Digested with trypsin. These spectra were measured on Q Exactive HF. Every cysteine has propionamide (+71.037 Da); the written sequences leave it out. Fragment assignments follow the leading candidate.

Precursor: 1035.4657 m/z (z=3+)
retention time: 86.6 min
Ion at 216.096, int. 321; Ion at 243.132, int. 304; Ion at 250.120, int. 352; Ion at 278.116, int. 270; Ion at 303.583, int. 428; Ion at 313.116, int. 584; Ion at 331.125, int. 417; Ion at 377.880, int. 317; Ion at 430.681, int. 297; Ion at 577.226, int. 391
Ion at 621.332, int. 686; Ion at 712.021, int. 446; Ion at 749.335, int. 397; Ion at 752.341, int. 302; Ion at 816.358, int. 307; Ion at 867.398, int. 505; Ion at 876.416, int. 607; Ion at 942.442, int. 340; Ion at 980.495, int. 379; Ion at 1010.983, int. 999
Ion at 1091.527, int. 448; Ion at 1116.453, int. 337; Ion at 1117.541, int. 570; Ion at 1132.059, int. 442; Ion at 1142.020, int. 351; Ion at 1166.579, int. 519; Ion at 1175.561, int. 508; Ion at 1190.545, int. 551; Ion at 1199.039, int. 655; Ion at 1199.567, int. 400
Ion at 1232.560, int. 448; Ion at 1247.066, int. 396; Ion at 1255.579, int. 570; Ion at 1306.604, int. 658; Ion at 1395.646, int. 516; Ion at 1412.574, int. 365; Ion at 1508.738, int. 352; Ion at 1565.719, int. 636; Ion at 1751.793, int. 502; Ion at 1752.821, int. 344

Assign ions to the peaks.
internal-TN = 216.096, b3-H2O = 313.116, b3 = 331.125, b5-H2O = 577.226, y5 = 621.332, y7 = 867.398, y14++ = 876.416, y8 = 980.495, y9 = 1117.541, y19++ = 1142.020, y20-NH3++ = 1190.545, y20++ = 1199.039, y10 = 1232.560, y21-NH3++ = 1247.066, y21++ = 1255.579, y11 = 1395.646, y12 = 1508.738, y13 = 1565.719, y14 = 1751.793

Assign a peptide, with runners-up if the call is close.
DTNYTLNTDSLDWGLYDHLMDFLADR (99%)

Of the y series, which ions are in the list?
y5, y7, y8, y9, y10, y11, y12, y13, y14, y19, y20 and y21.

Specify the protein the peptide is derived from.
Complement component 1 Q subcomponent-binding protein, mitochondrial (C1QBP, Q3T0B6), residues 217 to 242.